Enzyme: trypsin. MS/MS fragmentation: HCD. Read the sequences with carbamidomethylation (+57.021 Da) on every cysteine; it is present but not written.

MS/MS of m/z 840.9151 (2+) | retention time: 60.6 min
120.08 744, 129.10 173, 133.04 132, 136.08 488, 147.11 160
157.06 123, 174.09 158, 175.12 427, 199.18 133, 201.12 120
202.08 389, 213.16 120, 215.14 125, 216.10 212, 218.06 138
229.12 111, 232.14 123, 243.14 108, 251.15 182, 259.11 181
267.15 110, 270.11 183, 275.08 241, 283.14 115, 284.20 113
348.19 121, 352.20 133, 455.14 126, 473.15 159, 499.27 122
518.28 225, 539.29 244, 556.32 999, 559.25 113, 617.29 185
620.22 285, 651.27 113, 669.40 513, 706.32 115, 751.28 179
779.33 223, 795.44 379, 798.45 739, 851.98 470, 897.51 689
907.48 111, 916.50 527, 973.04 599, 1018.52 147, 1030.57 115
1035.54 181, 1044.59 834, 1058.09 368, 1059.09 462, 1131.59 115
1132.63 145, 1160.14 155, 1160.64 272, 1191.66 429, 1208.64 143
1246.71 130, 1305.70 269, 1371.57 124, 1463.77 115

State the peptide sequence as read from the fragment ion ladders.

Neutral mass 1679.816 Da (precursor m/z 840.9151, 2+).

The y series is read from the C-terminus and starts from water plus a proton (19.018):
y1 175.12: +156.10 = R
y 556.32: +381.20 = residues left unassigned
y 669.40: +113.08 = L/I
y 798.45: +129.05 = E
y 897.51: +99.06 = V
y 1044.59: +147.08 = F
y 1191.66: +147.07 = F
y 1305.70: +114.04 = N
y 1463.77: +158.07 = a gap consistent with A + S, or G + T
Intact peptide (MH+) less the final y ion: 217.05 = a gap consistent with C(+57.02) + G

b series (read from the N-terminus; start 1.007, a proton):
b2 218.06: +217.05 = a gap consistent with C(+57.02) + G
b3 275.08: +57.02 = G

Between the cleavages of b 275.08 and y 1305.70, by the precursor mass: 101.05 = T

That gives [217.05]GTNFFVEL[381.20]R; these steps do not settle the rest. I and L are not distinguished.

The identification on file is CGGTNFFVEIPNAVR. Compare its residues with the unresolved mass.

Gap 217.05 -> C(cam)G (217.052)
Gap 381.20 -> PNAV (381.201)
Its calculated mass is 1679.809 Da, and the precursor gives 1679.816.

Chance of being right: 99%
Assigned peaks: y1 (175.12); y5 (556.32); y6 (669.40); y7 (798.45); y8 (897.51); y9 (1044.59); y10 (1191.66); y11 (1305.70); y13 (1463.77); b2 (218.06); b3 (275.08); y5-NH3 (539.29); b5-NH3 (473.15); b6-NH3 (620.22); a1 (133.04); int. VE-CO (201.12); int. EI-CO (215.14); int. TN (216.10); int. VE (229.12); int. EI (243.14); int. PNA (283.14); imm F (120.08)